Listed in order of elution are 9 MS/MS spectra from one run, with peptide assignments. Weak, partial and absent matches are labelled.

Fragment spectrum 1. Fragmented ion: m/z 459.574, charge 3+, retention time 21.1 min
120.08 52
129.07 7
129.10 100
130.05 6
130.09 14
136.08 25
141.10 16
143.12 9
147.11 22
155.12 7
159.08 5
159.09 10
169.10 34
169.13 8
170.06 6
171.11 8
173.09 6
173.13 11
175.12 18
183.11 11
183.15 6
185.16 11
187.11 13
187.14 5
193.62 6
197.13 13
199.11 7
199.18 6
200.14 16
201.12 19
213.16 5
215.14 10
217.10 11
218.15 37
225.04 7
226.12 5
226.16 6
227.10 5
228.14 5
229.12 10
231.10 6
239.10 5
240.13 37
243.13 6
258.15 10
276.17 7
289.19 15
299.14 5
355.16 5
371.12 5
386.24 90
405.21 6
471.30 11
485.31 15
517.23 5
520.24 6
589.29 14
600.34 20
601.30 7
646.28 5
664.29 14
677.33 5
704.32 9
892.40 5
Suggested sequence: FKEDGSLDVPAAK - 99%
Order not fixed by the main ion series: F1-K2, G5-S6
Fragment annotation:
120.08 52 imm. F
129.07 7 ?
129.10 100 y1-H2O
130.05 6 ?
130.09 14 y1-NH3
136.08 25 ?
141.10 16 ?
143.12 9 ?
147.11 22 y1
155.12 7 ?
159.08 5 ?
159.09 10 ?
169.10 34 ?
169.13 8 ?
170.06 6 ?
171.11 8 ?
173.09 6 ?
173.13 11 ?
175.12 18 ?
183.11 11 ?
183.15 6 ?
185.16 11 ?
187.11 13 ?
187.14 5 ?
193.62 6 y4(2+)
197.13 13 ?
199.11 7 ?
199.18 6 ?
200.14 16 y2-H2O
201.12 19 y2-NH3
213.16 5 ?
215.14 10 ?
217.10 11 ?
218.15 37 y2
225.04 7 ?
226.12 5 ?
226.16 6 ?
227.10 5 ?
228.14 5 ?
229.12 10 ?
231.10 6 ?
239.10 5 ?
240.13 37 int. PAA
243.13 6 ?
258.15 10 int. GSL
276.17 7 b2
289.19 15 y3
299.14 5 ?
355.16 5 ?
371.12 5 ?
386.24 90 y4
405.21 6 b3
471.30 11 ?
485.31 15 y5
517.23 5 ?
520.24 6 b4
589.29 14 ?
600.34 20 y6
601.30 7 ?
646.28 5 b6-H2O
664.29 14 b6
677.33 5 ?
704.32 9 ?
892.40 5 b8

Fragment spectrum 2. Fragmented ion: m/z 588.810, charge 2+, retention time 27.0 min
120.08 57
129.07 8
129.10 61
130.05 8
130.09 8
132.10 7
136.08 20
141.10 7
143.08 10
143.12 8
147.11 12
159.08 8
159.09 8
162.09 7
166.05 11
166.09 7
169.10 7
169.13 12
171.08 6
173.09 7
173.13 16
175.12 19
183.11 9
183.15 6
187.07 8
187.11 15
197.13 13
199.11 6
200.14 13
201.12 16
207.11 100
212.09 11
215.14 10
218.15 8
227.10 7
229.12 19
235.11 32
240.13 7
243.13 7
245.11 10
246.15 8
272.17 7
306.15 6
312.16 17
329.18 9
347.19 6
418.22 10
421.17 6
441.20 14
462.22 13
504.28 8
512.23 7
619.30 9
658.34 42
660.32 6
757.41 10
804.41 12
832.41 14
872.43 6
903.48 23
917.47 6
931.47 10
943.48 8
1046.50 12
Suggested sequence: AGNNFRTAVNL - 70%
Fragment annotation:
120.08 57 imm. F
129.07 8 b2
129.10 61 ?
130.05 8 ?
130.09 8 ?
132.10 7 y1
136.08 20 ?
141.10 7 ?
143.08 10 ?
143.12 8 ?
147.11 12 ?
159.08 8 ?
159.09 8 ?
162.09 7 ?
166.05 11 ?
166.09 7 ?
169.10 7 ?
169.13 12 ?
171.08 6 ?
173.09 7 ?
173.13 16 ?
175.12 19 ?
183.11 9 ?
183.15 6 ?
187.07 8 ?
187.11 15 ?
197.13 13 ?
199.11 6 ?
200.14 13 ?
201.12 16 ?
207.11 100 ?
212.09 11 ?
215.14 10 ?
218.15 8 ?
227.10 7 ?
229.12 19 y2-NH3
235.11 32 ?
240.13 7 ?
243.13 7 ?
245.11 10 ?
246.15 8 y2
272.17 7 ?
306.15 6 ?
312.16 17 ?
329.18 9 ?
347.19 6 ?
418.22 10 ?
421.17 6 ?
441.20 14 ?
462.22 13 ?
504.28 8 ?
512.23 7 ?
619.30 9 ?
658.34 42 ?
660.32 6 b6
757.41 10 ?
804.41 12 a8
832.41 14 b8
872.43 6 ?
903.48 23 a9
917.47 6 ?
931.47 10 b9
943.48 8 ?
1046.50 12 ?

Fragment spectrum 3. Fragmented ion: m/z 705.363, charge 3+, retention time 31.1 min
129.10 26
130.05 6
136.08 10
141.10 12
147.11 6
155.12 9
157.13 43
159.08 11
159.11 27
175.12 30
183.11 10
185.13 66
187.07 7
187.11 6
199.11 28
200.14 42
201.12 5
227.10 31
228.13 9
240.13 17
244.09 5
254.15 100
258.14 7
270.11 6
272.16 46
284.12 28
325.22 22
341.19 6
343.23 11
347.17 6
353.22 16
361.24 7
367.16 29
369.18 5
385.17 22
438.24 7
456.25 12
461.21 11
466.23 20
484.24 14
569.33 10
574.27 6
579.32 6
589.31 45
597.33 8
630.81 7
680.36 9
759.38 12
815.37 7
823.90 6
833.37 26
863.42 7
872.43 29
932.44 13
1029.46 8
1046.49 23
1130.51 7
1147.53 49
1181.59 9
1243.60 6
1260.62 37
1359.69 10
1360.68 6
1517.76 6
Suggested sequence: LASVPEGTVLTNVEDKNGDR - 99%
Order not fixed by the main ion series: L1-A2, G7-T8, E14-D15, G18-D19
Fragment annotation:
129.10 26 ?
130.05 6 ?
136.08 10 ?
141.10 12 ?
147.11 6 ?
155.12 9 ?
157.13 43 a2
159.08 11 int. AS
159.11 27 int. SV-CO
175.12 30 y1
183.11 10 int. TV-H2O
185.13 66 b2
187.07 7 int. EG
187.11 6 int. SV
199.11 28 int. PE-CO
200.14 42 ?
201.12 5 int. TV
227.10 31 int. PE
228.13 9 ?
240.13 17 int. ASV-H2O
244.09 5 ?
254.15 100 b3-H2O
258.14 7 int. ASV
270.11 6 ?
272.16 46 b3
284.12 28 int. PEG
325.22 22 ?
341.19 6 ?
343.23 11 ?
347.17 6 y3
353.22 16 b4-H2O
361.24 7 ?
367.16 29 ?
369.18 5 ?
385.17 22 int. PEGT
438.24 7 ?
456.25 12 ?
461.21 11 y4
466.23 20 ?
484.24 14 int. PEGTV
569.33 10 a6
574.27 6 y10(2+)
579.32 6 b6-H2O
589.31 45 y5
597.33 8 b6
630.81 7 y11(2+)
680.36 9 ?
759.38 12 y14(2+)
815.37 7 ?
823.90 6 y15(2+)
833.37 26 y7
863.42 7 y16-H2O(2+)
872.43 29 y16(2+)
932.44 13 y8
1029.46 8 y9-NH3
1046.49 23 y9
1130.51 7 y10-NH3
1147.53 49 y10
1181.59 9 ?
1243.60 6 y11-NH3
1260.62 37 y11
1359.69 10 y12
1360.68 6 ?
1517.76 6 y14

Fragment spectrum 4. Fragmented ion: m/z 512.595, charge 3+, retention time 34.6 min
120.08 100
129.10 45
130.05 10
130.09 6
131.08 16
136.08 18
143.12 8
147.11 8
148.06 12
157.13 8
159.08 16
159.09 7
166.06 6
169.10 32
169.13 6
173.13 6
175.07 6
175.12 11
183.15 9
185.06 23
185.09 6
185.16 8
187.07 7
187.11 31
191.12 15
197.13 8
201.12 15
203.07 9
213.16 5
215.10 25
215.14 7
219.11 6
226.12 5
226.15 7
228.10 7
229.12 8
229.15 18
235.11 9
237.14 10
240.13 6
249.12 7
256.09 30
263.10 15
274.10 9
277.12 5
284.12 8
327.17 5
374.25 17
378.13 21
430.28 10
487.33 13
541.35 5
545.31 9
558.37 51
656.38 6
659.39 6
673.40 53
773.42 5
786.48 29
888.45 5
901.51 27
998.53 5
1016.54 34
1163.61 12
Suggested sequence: VDSAFDDLDAIRAK - 99%
Order not fixed by the main ion series: V1-D2, S3-A4, R12-A13
Fragment annotation:
120.08 100 imm. F
129.10 45 y1-H2O
130.05 10 ?
130.09 6 y1-NH3
131.08 16 int. SA-CO
136.08 18 ?
143.12 8 ?
147.11 8 y1
148.06 12 ?
157.13 8 ?
159.08 16 int. SA
159.09 7 ?
166.06 6 ?
169.10 32 ?
169.13 6 ?
173.13 6 ?
175.07 6 int. DS-CO
175.12 11 ?
183.15 9 ?
185.06 23 int. DS-H2O
185.09 6 ?
185.16 8 ?
187.07 7 int. DA
187.11 31 a2
191.12 15 int. AF-CO
197.13 8 ?
201.12 15 y2-NH3
203.07 9 int. DS
213.16 5 ?
215.10 25 b2
215.14 7 ?
219.11 6 int. AF
226.12 5 ?
226.15 7 ?
228.10 7 ?
229.12 8 int. DL
229.15 18 ?
235.11 9 int. FD-CO
237.14 10 ?
240.13 6 ?
249.12 7 ?
256.09 30 int. DSA-H2O
263.10 15 int. FD
274.10 9 int. DSA
277.12 5 ?
284.12 8 b3-H2O
327.17 5 ?
374.25 17 y3
378.13 21 int. FDD
430.28 10 ?
487.33 13 y4
541.35 5 y5-NH3
545.31 9 ?
558.37 51 y5
656.38 6 y6-NH3
659.39 6 ?
673.40 53 y6
773.42 5 ?
786.48 29 y7
888.45 5 ?
901.51 27 y8
998.53 5 y9-H2O
1016.54 34 y9
1163.61 12 y10

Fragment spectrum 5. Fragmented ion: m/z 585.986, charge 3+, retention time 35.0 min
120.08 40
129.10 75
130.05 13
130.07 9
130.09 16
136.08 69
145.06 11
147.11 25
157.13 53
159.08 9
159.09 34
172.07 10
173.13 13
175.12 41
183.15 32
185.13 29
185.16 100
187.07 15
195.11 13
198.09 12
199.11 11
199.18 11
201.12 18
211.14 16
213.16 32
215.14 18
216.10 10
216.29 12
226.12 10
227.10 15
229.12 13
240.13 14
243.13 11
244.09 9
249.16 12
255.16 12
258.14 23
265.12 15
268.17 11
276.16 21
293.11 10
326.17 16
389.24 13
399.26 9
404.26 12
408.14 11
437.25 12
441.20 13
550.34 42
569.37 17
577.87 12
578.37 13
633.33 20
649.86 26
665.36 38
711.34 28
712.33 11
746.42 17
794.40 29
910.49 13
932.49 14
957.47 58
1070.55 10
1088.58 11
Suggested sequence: LASGEPLDDKDLLLEK - 80%
Fragment annotation:
120.08 40 ?
129.10 75 y1-H2O
130.05 13 ?
130.07 9 ?
130.09 16 y1-NH3
136.08 69 ?
145.06 11 ?
147.11 25 y1
157.13 53 a2
159.08 9 ?
159.09 34 ?
172.07 10 ?
173.13 13 ?
175.12 41 ?
183.15 32 ?
185.13 29 b2
185.16 100 ?
187.07 15 ?
195.11 13 ?
198.09 12 ?
199.11 11 ?
199.18 11 ?
201.12 18 ?
211.14 16 ?
213.16 32 ?
215.14 18 ?
216.10 10 ?
216.29 12 ?
226.12 10 ?
227.10 15 ?
229.12 13 ?
240.13 14 ?
243.13 11 ?
244.09 9 ?
249.16 12 ?
255.16 12 ?
258.14 23 y2-H2O
265.12 15 ?
268.17 11 ?
276.16 21 ?
293.11 10 ?
326.17 16 ?
389.24 13 y3
399.26 9 ?
404.26 12 ?
408.14 11 ?
437.25 12 ?
441.20 13 ?
550.34 42 ?
569.37 17 ?
577.87 12 ?
578.37 13 ?
633.33 20 ?
649.86 26 y11(2+)
665.36 38 ?
711.34 28 ?
712.33 11 ?
746.42 17 ?
794.40 29 ?
910.49 13 ?
932.49 14 ?
957.47 58 ?
1070.55 10 ?
1088.58 11 y9

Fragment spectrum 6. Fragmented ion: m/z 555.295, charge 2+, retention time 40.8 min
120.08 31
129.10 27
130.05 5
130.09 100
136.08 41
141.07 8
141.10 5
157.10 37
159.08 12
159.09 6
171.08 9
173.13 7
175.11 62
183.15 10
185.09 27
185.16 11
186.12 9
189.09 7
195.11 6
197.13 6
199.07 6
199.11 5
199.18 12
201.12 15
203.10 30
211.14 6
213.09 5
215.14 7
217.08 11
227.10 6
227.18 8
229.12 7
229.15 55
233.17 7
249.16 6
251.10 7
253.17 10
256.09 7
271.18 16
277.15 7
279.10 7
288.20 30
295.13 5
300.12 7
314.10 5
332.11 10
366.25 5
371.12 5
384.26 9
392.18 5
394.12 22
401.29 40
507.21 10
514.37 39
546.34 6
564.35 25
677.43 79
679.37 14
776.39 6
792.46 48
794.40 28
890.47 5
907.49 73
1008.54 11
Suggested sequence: TTDDYLLRL - 99%
Order not fixed by the main ion series: R8-L9
Fragment annotation:
120.08 31 ?
129.10 27 ?
130.05 5 ?
130.09 100 ?
136.08 41 imm. Y
141.07 8 ?
141.10 5 ?
157.10 37 ?
159.08 12 ?
159.09 6 ?
171.08 9 ?
173.13 7 ?
175.11 62 a2
183.15 10 ?
185.09 27 b2-H2O
185.16 11 ?
186.12 9 ?
189.09 7 int. TD-CO
195.11 6 ?
197.13 6 ?
199.07 6 int. TD-H2O
199.11 5 ?
199.18 12 int. LL-CO
201.12 15 ?
203.10 30 b2
211.14 6 ?
213.09 5 ?
215.14 7 ?
217.08 11 int. TD
227.10 6 ?
227.18 8 int. LL
229.12 7 ?
229.15 55 ?
233.17 7 ?
249.16 6 int. YL-CO
251.10 7 int. DY-CO
253.17 10 ?
256.09 7 ?
271.18 16 y2-NH3
277.15 7 int. YL
279.10 7 int. DY
288.20 30 y2
295.13 5 ?
300.12 7 b3-H2O
314.10 5 int. TDD-H2O
332.11 10 int. TDD
366.25 5 ?
371.12 5 ?
384.26 9 y3-NH3
392.18 5 int. DYL
394.12 22 int. DDY
401.29 40 y3
507.21 10 int. DDYL
514.37 39 y4
546.34 6 int. YLLR
564.35 25 ?
677.43 79 y5
679.37 14 ?
776.39 6 ?
792.46 48 y6
794.40 28 ?
890.47 5 ?
907.49 73 y7
1008.54 11 y8

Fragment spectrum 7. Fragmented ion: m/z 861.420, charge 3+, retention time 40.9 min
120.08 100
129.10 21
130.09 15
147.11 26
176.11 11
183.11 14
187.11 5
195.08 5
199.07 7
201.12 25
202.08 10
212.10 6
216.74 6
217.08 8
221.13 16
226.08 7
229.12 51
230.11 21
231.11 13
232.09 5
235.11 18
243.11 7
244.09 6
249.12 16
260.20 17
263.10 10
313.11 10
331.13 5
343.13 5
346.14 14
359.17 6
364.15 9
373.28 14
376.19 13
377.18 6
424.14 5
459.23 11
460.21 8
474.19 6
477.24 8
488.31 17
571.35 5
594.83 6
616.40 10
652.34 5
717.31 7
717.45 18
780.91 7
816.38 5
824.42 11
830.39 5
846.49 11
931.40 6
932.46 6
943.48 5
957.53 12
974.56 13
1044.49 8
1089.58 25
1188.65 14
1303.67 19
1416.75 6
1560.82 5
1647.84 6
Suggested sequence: LDFTQNSESGSLDVDQETKDLLK - 99%
Order not fixed by the main ion series: L1-D2, Q5-N6, S7-E8, G10-S11
Fragment annotation:
120.08 100 imm. F
129.10 21 y1-H2O
130.09 15 y1-NH3
147.11 26 y1
176.11 11 ?
183.11 14 ?
187.11 5 ?
195.08 5 ?
199.07 7 int. SE-H2O
201.12 25 a2
202.08 10 int. NS
212.10 6 int. TQ-H2O
216.74 6 ?
217.08 8 int. SE
221.13 16 int. FT-CO
226.08 7 ?
229.12 51 b2
230.11 21 int. TQ
231.11 13 int. FT-H2O
232.09 5 int. SGS
235.11 18 int. DF-CO
243.11 7 int. QN
244.09 6 int. DQ
249.12 16 int. FT
260.20 17 y2
263.10 10 int. DF
313.11 10 int. NSE-H2O
331.13 5 int. NSE
343.13 5 ?
346.14 14 int. DFT-H2O
359.17 6 ?
364.15 9 int. DFT
373.28 14 y3
376.19 13 b3
377.18 6 int. FTQ
424.14 5 ?
459.23 11 b4-H2O
460.21 8 ?
474.19 6 ?
477.24 8 b4
488.31 17 y4
571.35 5 ?
594.83 6 y10(2+)
616.40 10 y5
652.34 5 y11(2+)
717.31 7 ?
717.45 18 y6
780.91 7 y14(2+)
816.38 5 ?
824.42 11 y15(2+)
830.39 5 ?
846.49 11 y7
931.40 6 ?
932.46 6 y17(2+)
943.48 5 ?
957.53 12 y8-NH3
974.56 13 y8
1044.49 8 ?
1089.58 25 y9
1188.65 14 y10
1303.67 19 y11
1416.75 6 y12
1560.82 5 y14
1647.84 6 y15

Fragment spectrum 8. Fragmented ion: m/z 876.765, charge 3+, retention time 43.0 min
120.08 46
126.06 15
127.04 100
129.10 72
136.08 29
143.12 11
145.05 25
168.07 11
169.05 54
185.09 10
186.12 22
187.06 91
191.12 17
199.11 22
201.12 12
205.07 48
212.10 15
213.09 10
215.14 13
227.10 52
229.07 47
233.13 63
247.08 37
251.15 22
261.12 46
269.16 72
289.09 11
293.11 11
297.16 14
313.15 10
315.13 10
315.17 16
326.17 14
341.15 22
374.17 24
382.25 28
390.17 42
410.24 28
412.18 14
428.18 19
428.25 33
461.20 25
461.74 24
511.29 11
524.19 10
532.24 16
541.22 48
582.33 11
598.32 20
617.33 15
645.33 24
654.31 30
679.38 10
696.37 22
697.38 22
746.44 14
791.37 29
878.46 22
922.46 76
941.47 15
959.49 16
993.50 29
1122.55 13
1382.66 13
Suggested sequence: EGKIPEFTGISSPYEAPENAEIHI - 99%
Order not fixed by the main ion series: E1-K3, P5-G9, I10-S12, P13-Y14, P17-E18, H23-I24
Fragment annotation:
120.08 46 imm. F
126.06 15 ?
127.04 100 ?
129.10 72 ?
136.08 29 imm. Y
143.12 11 ?
145.05 25 ?
168.07 11 ?
169.05 54 ?
185.09 10 ?
186.12 22 ?
187.06 91 ?
191.12 17 ?
199.11 22 ?
201.12 12 ?
205.07 48 ?
212.10 15 ?
213.09 10 ?
215.14 13 ?
227.10 52 ?
229.07 47 ?
233.13 63 ?
247.08 37 ?
251.15 22 y2-H2O
261.12 46 ?
269.16 72 y2
289.09 11 ?
293.11 11 ?
297.16 14 b3-H2O
313.15 10 ?
315.13 10 int. ENA
315.17 16 b3
326.17 14 ?
341.15 22 int. PEN
374.17 24 int. PEF
382.25 28 y3
390.17 42 int. PYE
410.24 28 b4-H2O
412.18 14 ?
428.18 19 ?
428.25 33 b4
461.20 25 int. PYEA
461.74 24 y8(2+)
511.29 11 y4
524.19 10 ?
532.24 16 int. PEFTG
541.22 48 int. PENAE
582.33 11 y5
598.32 20 ?
617.33 15 ?
645.33 24 int. PEFTGI
654.31 30 int. PENAEI
679.38 10 ?
696.37 22 y6
697.38 22 ?
746.44 14 ?
791.37 29 ?
878.46 22 ?
922.46 76 y8
941.47 15 b9-H2O
959.49 16 b9
993.50 29 y9
1122.55 13 y10
1382.66 13 y12

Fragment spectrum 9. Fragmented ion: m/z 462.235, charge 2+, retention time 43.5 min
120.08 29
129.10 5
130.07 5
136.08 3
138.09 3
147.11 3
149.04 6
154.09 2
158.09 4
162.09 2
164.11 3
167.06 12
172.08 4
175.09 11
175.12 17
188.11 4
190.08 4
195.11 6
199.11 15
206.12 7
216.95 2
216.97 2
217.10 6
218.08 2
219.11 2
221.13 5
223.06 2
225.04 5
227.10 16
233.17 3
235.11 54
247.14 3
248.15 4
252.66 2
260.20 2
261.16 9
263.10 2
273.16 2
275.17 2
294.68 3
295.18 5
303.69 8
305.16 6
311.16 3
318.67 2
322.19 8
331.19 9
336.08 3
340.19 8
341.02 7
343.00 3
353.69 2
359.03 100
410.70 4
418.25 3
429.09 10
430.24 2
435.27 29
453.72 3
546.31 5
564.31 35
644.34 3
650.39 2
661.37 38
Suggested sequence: DFPELFR - 99%
Order not fixed by the main ion series: D1-F2
Fragment annotation:
120.08 29 imm. F
129.10 5 ?
130.07 5 ?
136.08 3 ?
138.09 3 ?
147.11 3 ?
149.04 6 ?
154.09 2 ?
158.09 4 y1-NH3
162.09 2 ?
164.11 3 ?
167.06 12 ?
172.08 4 ?
175.09 11 ?
175.12 17 y1
188.11 4 ?
190.08 4 ?
195.11 6 ?
199.11 15 int. PE-CO
206.12 7 ?
216.95 2 ?
216.97 2 ?
217.10 6 ?
218.08 2 ?
219.11 2 ?
221.13 5 ?
223.06 2 ?
225.04 5 ?
227.10 16 int. PE
233.17 3 int. LF-CO
235.11 54 a2
247.14 3 ?
248.15 4 ?
252.66 2 ?
260.20 2 ?
261.16 9 int. LF
263.10 2 b2
273.16 2 ?
275.17 2 ?
294.68 3 ?
295.18 5 ?
303.69 8 ?
305.16 6 y2-NH3
311.16 3 ?
318.67 2 ?
322.19 8 y2
331.19 9 y5(2+)
336.08 3 ?
340.19 8 int. PEL
341.02 7 ?
343.00 3 ?
353.69 2 ?
359.03 100 ?
410.70 4 ?
418.25 3 y3-NH3
429.09 10 ?
430.24 2 ?
435.27 29 y3
453.72 3 ?
546.31 5 y4-H2O
564.31 35 y4
644.34 3 y5-NH3
650.39 2 ?
661.37 38 y5

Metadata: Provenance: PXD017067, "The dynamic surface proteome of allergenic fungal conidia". Recorded for this sample: organism: Alternaria alternata; material: resting conidia. For digestion, trypsin was used. Analysis was carried out on Q Exactive.